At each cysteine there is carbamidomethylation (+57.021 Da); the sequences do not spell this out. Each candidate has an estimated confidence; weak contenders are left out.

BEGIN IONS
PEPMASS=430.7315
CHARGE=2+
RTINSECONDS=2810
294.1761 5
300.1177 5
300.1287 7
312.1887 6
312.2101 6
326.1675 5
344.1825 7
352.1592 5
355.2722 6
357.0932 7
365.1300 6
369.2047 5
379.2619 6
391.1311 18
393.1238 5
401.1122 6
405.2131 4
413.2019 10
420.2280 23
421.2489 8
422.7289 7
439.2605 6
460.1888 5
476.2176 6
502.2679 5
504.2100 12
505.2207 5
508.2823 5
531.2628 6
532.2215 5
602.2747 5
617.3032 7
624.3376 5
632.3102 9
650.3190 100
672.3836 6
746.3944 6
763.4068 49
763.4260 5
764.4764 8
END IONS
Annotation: {"b3-H2O": 294.1761, "b3": 312.1887, "internal LTE": 344.1825, "internal TEC": 391.1311, "y3": 420.2280, "internal LTEC": 504.2100, "y4-H2O": 531.2628, "y5-H2O": 632.3102, "y5": 650.3190, "y6": 763.4068}
Possible peptides:
1. PLTECLK (prob. 0.90)
Mods: only the fixed ones; Chemical formula: C37H65N9O12S; Calculated mass: 859.4473 Da; Explained intensity: 57%; Cleavages seen: 4 of 6; Residues the ladder does not order: C5-K7

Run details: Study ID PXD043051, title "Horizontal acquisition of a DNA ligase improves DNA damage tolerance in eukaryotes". Biological source: Adineta vaga. The sample: material: whole animal soluble protein extract. The sample was digested using trypsin. Data were collected on timsTOF Pro.